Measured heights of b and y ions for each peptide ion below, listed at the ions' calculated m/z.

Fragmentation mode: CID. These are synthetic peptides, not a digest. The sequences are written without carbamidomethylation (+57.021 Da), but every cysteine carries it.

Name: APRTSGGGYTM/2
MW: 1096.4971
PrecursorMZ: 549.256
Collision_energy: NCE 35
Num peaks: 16
251.1060 424 y2
325.1983 41 b3
414.1693 27 y3
424.2065 110 b9++
426.2459 41 b4
474.7303 999 b10++
513.2780 123 b5
528.2123 14 y5
570.2994 41 b6
585.2337 27 y6
627.3209 55 b7
684.3423 96 b8
773.3134 41 y8
847.4057 821 b9
929.4146 14 y9
948.4534 274 b10

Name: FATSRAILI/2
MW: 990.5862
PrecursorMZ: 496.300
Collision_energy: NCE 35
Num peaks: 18
219.1128 120 b2
245.1860 490 y2
320.1605 40 b3
336.7238 10 y6++
358.2700 30 y3
374.2110 80 b7++
387.2476 50 y7++
422.7662 270 y8++
429.3072 20 y4
430.7531 589 b8++
563.2936 40 b5
585.4083 20 y5
634.3307 80 b6
672.4403 60 y6
747.4148 999 b7
773.4880 320 y7
844.5251 30 y8
860.4988 609 b8

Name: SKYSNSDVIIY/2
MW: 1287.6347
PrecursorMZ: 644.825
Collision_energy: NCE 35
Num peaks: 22
182.0812 30 y1
216.1343 120 b2
295.1652 360 y2
379.1976 20 b3
408.2493 50 y3
441.2036 30 b8++
466.2296 30 b4
497.7456 200 b9++
507.3177 20 y4
554.2877 899 b10++
580.2725 50 b5
601.3086 10 y10++
622.3447 80 y5
667.3046 50 b6
709.3767 20 y6
782.3315 20 b7
823.4196 20 y7
881.4000 200 b8
910.4517 10 y8
994.4840 999 b9
1073.5150 40 y9
1107.5681 579 b10

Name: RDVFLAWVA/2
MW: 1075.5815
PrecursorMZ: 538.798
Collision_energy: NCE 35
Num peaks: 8
189.1234 40 y2
375.2027 30 y3
444.7400 220 b7++
446.2398 20 y4
494.2742 999 b8++
631.3562 30 b5
702.3933 70 b6
888.4727 200 b7